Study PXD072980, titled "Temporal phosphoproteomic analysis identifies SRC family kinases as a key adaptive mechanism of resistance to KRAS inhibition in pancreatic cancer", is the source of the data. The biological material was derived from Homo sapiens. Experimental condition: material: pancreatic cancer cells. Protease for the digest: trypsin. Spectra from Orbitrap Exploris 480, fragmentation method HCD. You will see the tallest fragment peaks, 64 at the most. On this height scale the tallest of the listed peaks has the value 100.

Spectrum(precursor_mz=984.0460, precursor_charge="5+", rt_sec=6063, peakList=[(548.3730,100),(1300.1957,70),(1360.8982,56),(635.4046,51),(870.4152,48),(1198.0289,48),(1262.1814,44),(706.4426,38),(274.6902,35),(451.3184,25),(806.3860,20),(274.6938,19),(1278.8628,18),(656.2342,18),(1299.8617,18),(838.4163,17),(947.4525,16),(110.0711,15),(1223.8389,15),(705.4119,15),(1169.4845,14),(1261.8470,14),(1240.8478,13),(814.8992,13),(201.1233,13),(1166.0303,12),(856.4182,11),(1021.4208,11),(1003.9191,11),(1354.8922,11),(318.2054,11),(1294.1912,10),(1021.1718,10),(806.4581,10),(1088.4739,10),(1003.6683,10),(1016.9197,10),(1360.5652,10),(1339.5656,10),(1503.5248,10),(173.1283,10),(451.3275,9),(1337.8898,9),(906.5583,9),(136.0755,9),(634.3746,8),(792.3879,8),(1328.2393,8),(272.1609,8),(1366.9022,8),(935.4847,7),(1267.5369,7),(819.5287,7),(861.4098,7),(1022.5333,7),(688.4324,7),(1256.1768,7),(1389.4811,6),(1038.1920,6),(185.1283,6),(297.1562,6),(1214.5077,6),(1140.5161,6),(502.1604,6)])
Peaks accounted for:
110.0711  imm H
136.0755  imm Y
173.1283  internal SL-CO
185.1283  internal LA
201.1233  internal SL
272.1609  internal SLA
274.6902  y2++
318.2054  y3++
451.3184  y1
502.1604  internal PC(cam)ED
548.3730  y2
634.3746  b3
635.4046  y3
656.2342  internal PGPC(cam)ED
688.4324  y4-H2O
705.4119  b4
706.4426  y4
806.3860  b12++
806.4581  b5
819.5287  y5
861.4098  b13-H2O++
870.4152  b13++
906.5583  y6
947.4525  b15++
1022.5333  b7
1140.5161  b18++
1198.0289  b19++
1261.8470  b30+++
1262.1814  b30+++ isotope
1299.8617  b31+++
1300.1957  b31+++ isotope
Best match: (tmtpro)-ESLATSEM(ox)SAFHQPGPC(cam)EDPSC(cam)LTHGDYY(ph)DNLSLASPK(tmtpro) (45%) or (tmtpro)-ESLATSEM(ox)SAFHQPGPC(cam)EDPSC(cam)LTHGDY(ph)YDNLSLASPK(tmtpro) (40%)
The fragments leave the site open.
Species: Homo sapiens